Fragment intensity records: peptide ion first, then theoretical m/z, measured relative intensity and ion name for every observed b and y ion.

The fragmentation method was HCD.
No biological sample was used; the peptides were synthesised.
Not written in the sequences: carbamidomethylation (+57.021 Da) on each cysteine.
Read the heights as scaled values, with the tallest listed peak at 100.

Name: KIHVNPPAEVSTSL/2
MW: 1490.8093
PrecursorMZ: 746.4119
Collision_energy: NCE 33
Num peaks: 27
110.071 14 imm. H
132.102 19 y1
219.134 98 y2
242.186 5 b2
320.182 16 y3
379.245 15 b3
393.735 13 b7++
407.214 6 y4
429.253 24 b8++
478.314 32 b4
493.775 100 b9++
506.282 2 y5
543.309 45 b10++
586.825 18 b11++
592.357 63 b5
637.349 6 b12++
680.865 4 b13++
689.409 12 b6
786.462 2 b7
803.415 3 y8
857.499 18 b8
900.467 33 y9
986.542 62 b9
1014.510 2 y10
1085.610 30 b10
1172.642 11 b11
1273.690 3 b12

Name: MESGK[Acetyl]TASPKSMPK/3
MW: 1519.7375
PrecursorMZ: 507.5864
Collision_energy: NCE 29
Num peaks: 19
147.113 9 y1
244.166 30 y2
261.090 32 b2
295.670 2 y5++
344.197 5 y6++
348.122 2 b3
375.206 2 y3
462.238 5 y4
473.755 7 y9++
558.808 12 y10++
587.318 15 y11++
590.333 2 y5
630.834 100 y12++
687.386 21 y6
695.356 39 y13++
774.418 15 y7
845.455 19 y8
946.503 28 y9
1146.546 2 b11

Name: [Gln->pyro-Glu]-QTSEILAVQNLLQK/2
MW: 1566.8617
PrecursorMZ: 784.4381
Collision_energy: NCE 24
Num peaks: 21
147.113 16 y1
275.171 16 y2
300.119 3 b3
388.255 20 y3
429.162 53 b4
501.340 7 y4
513.819 4 y9++
542.246 93 b5
570.361 7 y10++
615.382 20 y5
655.330 69 b6
726.367 64 b7
743.441 64 y6
825.435 28 b8
842.509 65 y7
913.547 100 y8
1026.631 73 y9
1067.537 4 b10
1139.715 8 y10
1180.621 20 b11
1293.705 4 b12

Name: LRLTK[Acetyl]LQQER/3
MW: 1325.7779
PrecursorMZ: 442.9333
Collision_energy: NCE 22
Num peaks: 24
175.119 8 y1
216.614 4 y3++
270.192 3 b2
280.643 10 y4++
304.162 14 y2
327.719 64 b5++
337.185 13 y5++
383.277 2 b3
384.261 27 b6++
422.238 5 y6++
432.220 77 y3
448.290 18 b7++
472.762 2 y7++
484.324 11 b4
512.319 5 b8++
529.304 2 y8++
560.279 100 y4
576.840 2 b9++
607.354 3 y9++
654.430 86 b5
673.363 39 y5
767.514 26 b6
843.468 1 y6
895.572 4 b7

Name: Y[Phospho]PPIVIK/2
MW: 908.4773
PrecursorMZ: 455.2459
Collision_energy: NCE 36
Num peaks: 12
147.113 67 y1
260.197 47 y2
285.205 15 y5++
333.731 41 y6++
341.090 25 b2
359.265 47 y3
438.142 1 b3
472.349 12 y4
551.227 2 b4
569.402 100 y5
650.295 2 b5
666.455 25 y6

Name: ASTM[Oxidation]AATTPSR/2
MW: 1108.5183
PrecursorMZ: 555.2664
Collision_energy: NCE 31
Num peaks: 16
159.076 3 b2
175.119 6 y1
260.124 4 b3
359.204 38 y3
407.159 8 b4
425.708 15 y8++
460.251 26 y4
476.232 20 y9++
478.197 9 b5
519.748 3 y10++
549.234 2 b6
561.299 68 y5
632.336 74 y6
703.373 100 y7
850.409 20 y8
951.456 6 y9

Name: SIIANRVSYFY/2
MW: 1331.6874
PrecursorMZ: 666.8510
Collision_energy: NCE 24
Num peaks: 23
182.081 53 y1
201.123 55 b2
314.207 24 b3
329.150 86 y2
385.245 5 b4
421.248 3 b8++
492.213 9 y3
499.287 1 b5
502.780 10 b9++
566.793 18 y9++
576.314 12 b10++
579.245 4 y4
623.335 2 y10++
655.389 11 b6
678.313 3 y5
754.457 27 b7
834.414 5 y6
841.489 31 b8
948.457 23 y7
1004.552 100 b9
1019.495 57 y8
1132.579 60 y9
1151.621 36 b10

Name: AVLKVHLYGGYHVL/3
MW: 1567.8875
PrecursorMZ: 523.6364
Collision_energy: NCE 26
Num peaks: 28
132.102 3 y1
171.113 40 b2
231.170 20 y2
284.197 5 b3
324.713 22 b6++
368.229 6 y3
381.255 24 b7++
404.703 6 y7++
461.245 8 y8++
462.787 9 b8++
511.360 4 b5
519.808 5 b10++
529.775 5 y9++
531.293 4 y4
579.309 10 y10++
601.340 17 b11++
643.356 26 y11++
645.336 34 y6
648.419 37 b6
669.870 76 b12++
699.898 100 y12++
719.404 4 b13++
749.432 7 y13++
761.503 7 b7
808.399 32 y7
921.483 4 y8
1058.542 3 y9
1201.673 3 b11